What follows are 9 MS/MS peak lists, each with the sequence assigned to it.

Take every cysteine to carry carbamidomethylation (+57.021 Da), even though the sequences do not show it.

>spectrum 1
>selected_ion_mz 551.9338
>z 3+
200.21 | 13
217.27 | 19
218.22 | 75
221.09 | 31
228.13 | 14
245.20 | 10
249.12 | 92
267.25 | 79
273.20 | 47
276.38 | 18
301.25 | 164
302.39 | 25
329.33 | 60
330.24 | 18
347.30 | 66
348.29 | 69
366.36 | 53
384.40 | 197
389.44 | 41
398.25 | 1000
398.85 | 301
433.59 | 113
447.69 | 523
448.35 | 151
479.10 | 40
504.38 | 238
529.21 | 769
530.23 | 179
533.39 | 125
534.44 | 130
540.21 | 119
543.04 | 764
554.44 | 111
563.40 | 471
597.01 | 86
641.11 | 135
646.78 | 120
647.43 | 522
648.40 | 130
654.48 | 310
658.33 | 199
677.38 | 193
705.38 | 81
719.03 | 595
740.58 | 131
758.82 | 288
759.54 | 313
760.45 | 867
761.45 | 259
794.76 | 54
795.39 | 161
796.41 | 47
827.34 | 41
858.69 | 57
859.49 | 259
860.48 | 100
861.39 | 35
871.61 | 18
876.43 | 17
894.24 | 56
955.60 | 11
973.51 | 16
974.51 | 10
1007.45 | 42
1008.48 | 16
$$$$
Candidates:
* HYLDEHVIGQDEAK - 0.99
Formula: C72H108N20O25; Share of listed intensity explained: 68%; Observed mass: 1652.780 Da
Peak identities:
218.22 → y2
273.20 → a2
301.25 → b2
347.30 → y3
398.25 → b6 2+ or b10 3+
447.69 → b7 2+
504.38 → b8 2+
529.21 → b4
530.23 → b4 iso1
554.44 → y10-H2O 2+
563.40 → y10 2+
597.01 → b10 2+
647.43 → y6
648.40 → y6 iso1
654.48 → b11 2+
658.33 → b5
677.38 → y12 2+
719.03 → b12 2+
758.82 → y13 2+
760.45 → y7
761.45 → y7 iso1
795.39 → b6
796.41 → b6 iso1
859.49 → y8
860.48 → y8 iso1
1007.45 → b8
1008.48 → b8 iso1

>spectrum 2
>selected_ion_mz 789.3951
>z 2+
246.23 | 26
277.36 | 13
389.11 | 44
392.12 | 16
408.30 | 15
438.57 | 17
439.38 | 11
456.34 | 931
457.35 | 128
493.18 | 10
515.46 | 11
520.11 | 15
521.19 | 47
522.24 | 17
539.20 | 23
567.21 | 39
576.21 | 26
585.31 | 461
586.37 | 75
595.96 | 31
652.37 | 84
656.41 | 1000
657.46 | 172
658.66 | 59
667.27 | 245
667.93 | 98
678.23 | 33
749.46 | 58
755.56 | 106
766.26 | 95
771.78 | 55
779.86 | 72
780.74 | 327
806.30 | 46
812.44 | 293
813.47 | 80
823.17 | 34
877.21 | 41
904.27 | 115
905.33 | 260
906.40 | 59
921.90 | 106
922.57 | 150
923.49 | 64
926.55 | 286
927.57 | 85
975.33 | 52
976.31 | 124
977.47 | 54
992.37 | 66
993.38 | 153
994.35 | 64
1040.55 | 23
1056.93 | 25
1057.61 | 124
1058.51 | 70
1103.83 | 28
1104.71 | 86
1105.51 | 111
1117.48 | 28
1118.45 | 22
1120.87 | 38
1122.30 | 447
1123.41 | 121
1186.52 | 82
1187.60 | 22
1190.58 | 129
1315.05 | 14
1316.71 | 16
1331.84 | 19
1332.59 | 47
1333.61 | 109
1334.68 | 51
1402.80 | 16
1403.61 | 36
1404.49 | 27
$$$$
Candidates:
* IMFEMNGVAEPIAR - 0.99
Formula: C69H112N18O20S2; Share of listed intensity explained: 86%; Observed mass: 1576.776 Da
Peak identities:
246.23 → y2
456.34 → y4
457.35 → y4 iso1
521.19 → b4
522.24 → b4 iso1
567.21 → y5-H2O
585.31 → y5
586.37 → y5 iso1
652.37 → b5
656.41 → y6
657.46 → y6 iso1
667.27 → y12 2+
749.46 → b6-NH3
755.56 → y7
766.26 → b6
780.74 → precursor-H2O 2+
806.30 → b7-NH3
812.44 → y8
813.47 → y8 iso1
823.17 → b7
904.27 → b8-H2O
905.33 → b8-NH3
906.40 → b8-NH3 iso1
922.57 → b8
923.49 → b8 iso1
926.55 → y9
927.57 → y9 iso1
975.33 → b9-H2O
976.31 → b9-NH3
977.47 → b9-NH3 iso1
993.38 → b9
994.35 → b9 iso1
1040.55 → y10-NH3
1057.61 → y10
1058.51 → y10 iso1
1105.51 → b10-NH3
1122.30 → b10
1123.41 → b10 iso1
1186.52 → y11
1187.60 → y11 iso1
1332.59 → b12
1333.61 → y12
1334.68 → y12 iso1
1403.61 → b13
1404.49 → b13 iso1

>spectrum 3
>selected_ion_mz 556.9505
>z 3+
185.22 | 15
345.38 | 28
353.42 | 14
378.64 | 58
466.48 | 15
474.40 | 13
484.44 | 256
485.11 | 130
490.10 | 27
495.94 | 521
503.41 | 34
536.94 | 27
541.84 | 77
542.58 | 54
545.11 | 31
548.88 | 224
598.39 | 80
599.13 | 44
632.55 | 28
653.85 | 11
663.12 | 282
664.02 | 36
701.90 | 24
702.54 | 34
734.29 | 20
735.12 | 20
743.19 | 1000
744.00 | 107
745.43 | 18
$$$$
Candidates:
* ALCELDPDNRQPLK - 0.99
Formula: C70H117N21O24S; Share of listed intensity explained: 71%; Observed mass: 1667.830 Da
Peak identities:
185.22 → b2
345.38 → b3
484.44 → y8 2+
495.94 → y12 3+
541.84 → y9 2+
598.39 → y10 2+
663.12 → y11 2+
702.54 → b6
743.19 → y12 2+

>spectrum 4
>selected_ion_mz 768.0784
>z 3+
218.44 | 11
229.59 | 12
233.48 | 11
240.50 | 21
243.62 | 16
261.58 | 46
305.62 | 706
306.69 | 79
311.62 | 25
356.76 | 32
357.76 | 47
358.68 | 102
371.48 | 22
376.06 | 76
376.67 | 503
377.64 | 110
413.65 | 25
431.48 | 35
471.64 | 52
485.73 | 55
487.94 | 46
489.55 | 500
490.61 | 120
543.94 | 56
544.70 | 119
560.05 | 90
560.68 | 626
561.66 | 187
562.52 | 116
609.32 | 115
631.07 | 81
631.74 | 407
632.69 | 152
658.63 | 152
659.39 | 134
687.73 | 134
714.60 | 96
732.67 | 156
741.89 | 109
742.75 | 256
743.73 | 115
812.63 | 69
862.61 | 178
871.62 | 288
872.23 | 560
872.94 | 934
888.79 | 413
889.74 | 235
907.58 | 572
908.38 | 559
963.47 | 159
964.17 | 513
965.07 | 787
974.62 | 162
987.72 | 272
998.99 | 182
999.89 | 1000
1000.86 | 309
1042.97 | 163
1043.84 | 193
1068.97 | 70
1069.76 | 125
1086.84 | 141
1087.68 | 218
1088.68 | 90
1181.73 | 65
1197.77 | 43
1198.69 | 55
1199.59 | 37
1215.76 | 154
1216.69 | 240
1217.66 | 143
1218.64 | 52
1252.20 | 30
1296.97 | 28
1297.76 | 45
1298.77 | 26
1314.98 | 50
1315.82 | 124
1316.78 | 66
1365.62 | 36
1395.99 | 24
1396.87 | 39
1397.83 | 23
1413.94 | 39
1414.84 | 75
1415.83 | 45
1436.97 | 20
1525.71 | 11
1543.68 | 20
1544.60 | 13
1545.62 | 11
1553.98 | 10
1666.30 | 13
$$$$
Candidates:
* MESTLGLEIIEVVEQAAIASAK - 0.99
Formula: C100H172N24O35S; Share of listed intensity explained: 60%; Observed mass: 2301.213 Da
Peak identities:
218.44 → y2
261.58 → b2
305.62 → y3
376.67 → y4
377.64 → y4 iso1
471.64 → y5-H2O
489.55 → y5
490.61 → y5 iso1
560.68 → y6
561.66 → y6 iso1
631.74 → y7
632.69 → y7 iso1
658.63 → b12 2+
714.60 → b7-H2O
732.67 → b7
742.75 → y8-NH3
743.73 → y8-NH3 iso1
872.23 → b16 2+
888.79 → y9
889.74 → y9 iso1
907.58 → b17 2+
964.17 → b18 2+
974.62 → b9
987.72 → y10
999.89 → b19 2+
1068.97 → y11-H2O
1086.84 → y11
1087.68 → b10
1088.68 → b10 iso1
1215.76 → y12
1216.69 → b11
1217.66 → b11 iso1
1315.82 → b12
1316.78 → b12 iso1
1414.84 → b13
1415.83 → b13 iso1

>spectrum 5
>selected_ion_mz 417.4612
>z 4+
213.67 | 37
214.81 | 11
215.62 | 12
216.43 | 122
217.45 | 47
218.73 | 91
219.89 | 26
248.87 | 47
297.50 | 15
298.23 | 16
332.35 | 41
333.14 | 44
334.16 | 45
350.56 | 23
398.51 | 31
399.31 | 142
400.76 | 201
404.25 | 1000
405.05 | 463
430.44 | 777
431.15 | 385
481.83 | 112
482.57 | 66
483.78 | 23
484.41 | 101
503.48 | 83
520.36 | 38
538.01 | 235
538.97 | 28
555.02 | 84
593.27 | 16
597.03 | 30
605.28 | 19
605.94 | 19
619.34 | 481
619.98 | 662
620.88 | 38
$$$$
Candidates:
* PKADIHPEWYPDAK - 0.90
Formula: C78H111N19O22; Share of listed intensity explained: 29%; Observed mass: 1665.816 Da
Peak identities:
333.14 → y3
430.44 → y4
503.48 → y8 2+
538.01 → b9 2+
619.34 → b10 2+

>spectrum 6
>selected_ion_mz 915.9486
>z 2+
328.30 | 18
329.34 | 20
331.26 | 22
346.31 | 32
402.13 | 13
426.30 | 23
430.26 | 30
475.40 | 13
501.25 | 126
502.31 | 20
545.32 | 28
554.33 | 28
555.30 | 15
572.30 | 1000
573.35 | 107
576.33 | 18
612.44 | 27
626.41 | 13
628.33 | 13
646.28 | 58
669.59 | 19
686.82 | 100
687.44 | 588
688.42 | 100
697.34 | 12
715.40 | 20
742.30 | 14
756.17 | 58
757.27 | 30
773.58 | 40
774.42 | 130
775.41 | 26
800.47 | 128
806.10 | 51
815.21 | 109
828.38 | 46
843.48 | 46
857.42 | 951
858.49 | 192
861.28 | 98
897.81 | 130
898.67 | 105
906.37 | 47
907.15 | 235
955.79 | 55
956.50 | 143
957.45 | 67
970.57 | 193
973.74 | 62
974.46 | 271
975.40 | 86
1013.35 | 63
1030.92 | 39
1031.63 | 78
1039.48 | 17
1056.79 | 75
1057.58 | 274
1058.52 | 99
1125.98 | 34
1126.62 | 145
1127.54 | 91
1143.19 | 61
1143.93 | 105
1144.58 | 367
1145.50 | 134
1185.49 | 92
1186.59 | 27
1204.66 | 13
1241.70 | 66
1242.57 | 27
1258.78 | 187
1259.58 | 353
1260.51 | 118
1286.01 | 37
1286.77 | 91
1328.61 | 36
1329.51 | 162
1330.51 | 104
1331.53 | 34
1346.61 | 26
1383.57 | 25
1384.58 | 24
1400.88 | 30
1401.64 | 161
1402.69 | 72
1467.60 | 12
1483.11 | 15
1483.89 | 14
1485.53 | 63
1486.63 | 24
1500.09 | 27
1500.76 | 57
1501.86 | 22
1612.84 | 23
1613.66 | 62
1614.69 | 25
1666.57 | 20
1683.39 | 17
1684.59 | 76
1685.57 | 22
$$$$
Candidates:
* AMQVDTQSLGLDPEQAK - 0.99
Formula: C76H127N21O29S; Share of listed intensity explained: 72%; Observed mass: 1829.883 Da
Peak identities:
331.26 → b3
346.31 → y3
430.26 → b4
545.32 → b5
554.33 → y5-H2O
572.30 → y5
573.35 → y5 iso1
628.33 → b6-H2O
646.28 → b6
687.44 → y6
688.42 → y6 iso1
774.42 → b7
775.41 → b7 iso1
800.47 → y7
815.21 → y15 2+
843.48 → b8-H2O
857.42 → y8
858.49 → y8 iso1
861.28 → b8
907.15 → precursor-H2O 2+
956.50 → b9-H2O
970.57 → y9
974.46 → b9
975.40 → b9 iso1
1031.63 → b10
1057.58 → y10
1058.52 → y10 iso1
1126.62 → b11-H2O
1144.58 → b11
1145.50 → b11 iso1
1185.49 → y11
1186.59 → y11 iso1
1241.70 → b12-H2O
1259.58 → b12
1260.51 → b12 iso1
1286.77 → y12
1401.64 → y13
1402.69 → y13 iso1
1500.76 → y14
1501.86 → y14 iso1
1613.66 → b15
1614.69 → b15 iso1

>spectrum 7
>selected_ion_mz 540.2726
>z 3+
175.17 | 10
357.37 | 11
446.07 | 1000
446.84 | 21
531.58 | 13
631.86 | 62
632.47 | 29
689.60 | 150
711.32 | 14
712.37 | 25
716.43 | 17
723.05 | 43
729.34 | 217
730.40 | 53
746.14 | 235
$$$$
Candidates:
* KIDGISDLRDESDR - 0.90
Formula: C65H111N21O27; Share of listed intensity explained: 94%; Observed mass: 1617.796 Da
Peak identities:
175.17 → y1
446.07 → y7 2+
631.86 → y11 2+
689.60 → y12 2+
712.37 → b7-NH3
723.05 → b13 2+
729.34 → b7
730.40 → b7 iso1
746.14 → y13 2+

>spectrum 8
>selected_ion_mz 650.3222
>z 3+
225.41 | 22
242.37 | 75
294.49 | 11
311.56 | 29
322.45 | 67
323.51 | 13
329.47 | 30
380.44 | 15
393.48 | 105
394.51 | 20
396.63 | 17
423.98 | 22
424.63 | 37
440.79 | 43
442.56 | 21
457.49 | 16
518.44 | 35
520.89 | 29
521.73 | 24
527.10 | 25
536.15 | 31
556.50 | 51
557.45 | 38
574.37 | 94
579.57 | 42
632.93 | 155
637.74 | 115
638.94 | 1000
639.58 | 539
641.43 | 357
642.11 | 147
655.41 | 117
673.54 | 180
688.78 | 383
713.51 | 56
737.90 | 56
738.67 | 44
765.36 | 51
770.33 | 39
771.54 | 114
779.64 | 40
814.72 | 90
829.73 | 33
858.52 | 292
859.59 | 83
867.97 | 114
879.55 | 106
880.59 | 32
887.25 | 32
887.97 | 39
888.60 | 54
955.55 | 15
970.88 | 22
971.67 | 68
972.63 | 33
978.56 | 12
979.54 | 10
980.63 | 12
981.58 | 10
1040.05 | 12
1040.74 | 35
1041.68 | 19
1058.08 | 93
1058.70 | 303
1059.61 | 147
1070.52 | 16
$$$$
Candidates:
* NTTSAVVGPSGVNEGWAFR - 0.99
Formula: C85H129N25O28; Share of listed intensity explained: 47%; Observed mass: 1947.945 Da
Peak identities:
322.45 → y2
393.48 → y3
394.51 → y3 iso1
518.44 → y9 2+
536.15 → b12 2+
556.50 → b6-H2O
574.37 → b6
579.57 → y4
638.94 → y12 2+
655.41 → b7-H2O
673.54 → b7
688.78 → y13 2+
713.51 → b8-NH3
814.72 → b17 2+
858.52 → y17-H2O 2+
879.55 → y7
880.59 → y7 iso1
971.67 → b11
972.63 → b11 iso1

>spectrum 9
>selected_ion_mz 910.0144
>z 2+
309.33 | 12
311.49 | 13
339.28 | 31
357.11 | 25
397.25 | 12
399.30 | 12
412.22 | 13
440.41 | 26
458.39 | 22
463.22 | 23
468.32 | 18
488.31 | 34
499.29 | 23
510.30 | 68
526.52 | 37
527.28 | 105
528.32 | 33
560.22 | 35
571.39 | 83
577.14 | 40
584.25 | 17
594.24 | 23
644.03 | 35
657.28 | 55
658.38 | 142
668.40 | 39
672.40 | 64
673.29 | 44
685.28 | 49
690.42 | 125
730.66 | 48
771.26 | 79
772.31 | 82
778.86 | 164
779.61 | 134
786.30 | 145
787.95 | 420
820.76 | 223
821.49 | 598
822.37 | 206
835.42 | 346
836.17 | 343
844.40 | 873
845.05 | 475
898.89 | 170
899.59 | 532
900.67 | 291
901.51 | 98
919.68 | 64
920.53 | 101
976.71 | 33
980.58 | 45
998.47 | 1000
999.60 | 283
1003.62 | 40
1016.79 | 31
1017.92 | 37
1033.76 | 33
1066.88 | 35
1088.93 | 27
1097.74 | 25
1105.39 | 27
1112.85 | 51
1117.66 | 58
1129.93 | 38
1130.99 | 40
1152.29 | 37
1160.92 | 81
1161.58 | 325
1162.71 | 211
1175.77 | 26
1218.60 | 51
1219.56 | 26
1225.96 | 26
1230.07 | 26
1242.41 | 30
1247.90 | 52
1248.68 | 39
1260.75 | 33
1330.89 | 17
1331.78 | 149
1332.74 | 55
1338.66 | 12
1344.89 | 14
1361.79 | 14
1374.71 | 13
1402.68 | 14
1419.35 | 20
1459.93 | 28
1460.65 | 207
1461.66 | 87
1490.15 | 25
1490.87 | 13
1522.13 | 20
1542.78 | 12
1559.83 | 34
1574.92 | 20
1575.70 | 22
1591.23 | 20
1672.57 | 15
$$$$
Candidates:
* KVTELNTLVYGLENIL - 0.99
Formula: C83H139N19O26; Share of listed intensity explained: 60%; Observed mass: 1818.014 Da
Peak identities:
440.41 → b4-H2O
458.39 → b4
488.31 → y4
571.39 → b5
658.38 → y6
668.40 → b6-NH3
685.28 → b6
786.30 → b7
787.95 → b14 2+
821.49 → y7
822.37 → y7 iso1
844.40 → b15 2+
899.59 → b8
900.67 → b8 iso1
920.53 → y8
980.58 → b9-H2O
998.47 → b9
999.60 → b9 iso1
1033.76 → y9
1117.66 → y10-NH3
1161.58 → b10
1162.71 → b10 iso1
1218.60 → b11
1219.56 → b11 iso1
1331.78 → b12
1332.74 → b12 iso1
1460.65 → b13
1461.66 → b13 iso1

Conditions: Species listed for the study: Synechococcus sp. and Picosynechococcus sp. PCC 7002. APEX2 proximity labelling was used to map the thylakoid lumen proteome of the cyanobacterium Synechococcus sp. PCC 7002. Biotinylated proteins from cells expressing lumen-targeted PsbU-APEX2 were compared with those from cells expressing cytoplasmic GFP-APEX2 (two independent samples each) by label-free proteomics. Protein cleavage by trypsin. MS instrument: Q Exactive HF-X. Fragment tolerance: 0.5 m/z.